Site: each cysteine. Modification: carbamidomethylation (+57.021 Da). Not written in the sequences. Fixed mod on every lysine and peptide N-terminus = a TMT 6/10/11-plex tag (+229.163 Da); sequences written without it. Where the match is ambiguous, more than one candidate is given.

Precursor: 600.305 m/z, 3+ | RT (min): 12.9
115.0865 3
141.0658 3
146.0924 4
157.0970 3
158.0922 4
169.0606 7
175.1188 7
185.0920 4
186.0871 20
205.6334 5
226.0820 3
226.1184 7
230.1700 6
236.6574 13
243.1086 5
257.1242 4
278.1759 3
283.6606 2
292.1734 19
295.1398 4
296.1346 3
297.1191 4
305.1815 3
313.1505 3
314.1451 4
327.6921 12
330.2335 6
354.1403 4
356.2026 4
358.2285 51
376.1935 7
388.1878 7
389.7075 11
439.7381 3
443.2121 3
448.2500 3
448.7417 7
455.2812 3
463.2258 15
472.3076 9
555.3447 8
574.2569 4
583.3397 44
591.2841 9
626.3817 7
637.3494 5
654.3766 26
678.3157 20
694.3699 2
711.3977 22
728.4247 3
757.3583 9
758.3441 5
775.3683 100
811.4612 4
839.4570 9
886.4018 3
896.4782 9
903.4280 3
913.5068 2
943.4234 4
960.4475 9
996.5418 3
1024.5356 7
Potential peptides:
1. QPQAGQGQPSQSGSGR - 99%
Elemental formula: C69[13C]4H120N25[15N]O27
Monoisotopic mass: 1797.8921 Da
Explained intensity: 78%
Species: Mus musculus
Order not fixed by the main ion series: G13-G15
Explained peaks: internal-PS-CO at 157.0970; y1-NH3 at 158.0922; y1 at 175.1188; internal-PS at 185.0920; internal-GQ at 186.0871; internal-PQ at 226.1184; tag ion at 230.1700; internal-GQG at 243.1086; internal-QAG at 257.1242; internal-QPS-H2O at 295.1398; internal-QPS at 313.1505; internal-QGQ at 314.1451; a1 at 330.2335; b1 at 358.2285; y4 at 376.1935; y8++ at 388.1878; y9-H2O++ at 443.2121; b2 at 455.2812; y5 at 463.2258; a3 at 555.3447; y6-NH3 at 574.2569; b3 at 583.3397; y6 at 591.2841; a4 at 626.3817; b4-NH3 at 637.3494; b4 at 654.3766; y7 at 678.3157; b5-NH3 at 694.3699; b5 at 711.3977; y8-H2O at 757.3583; y8-NH3 at 758.3441; y8 at 775.3683; a6 at 811.4612; b6 at 839.4570; y9-NH3 at 886.4018; b7 at 896.4782; y9 at 903.4280; y10-NH3 at 943.4234; y10 at 960.4475; a8 at 996.5418; b8 at 1024.5356

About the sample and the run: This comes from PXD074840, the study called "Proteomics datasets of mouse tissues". Taxon: Mus musculus. The digest was prepared with trypsin. Acquisition: HCD on Orbitrap Exploris 240.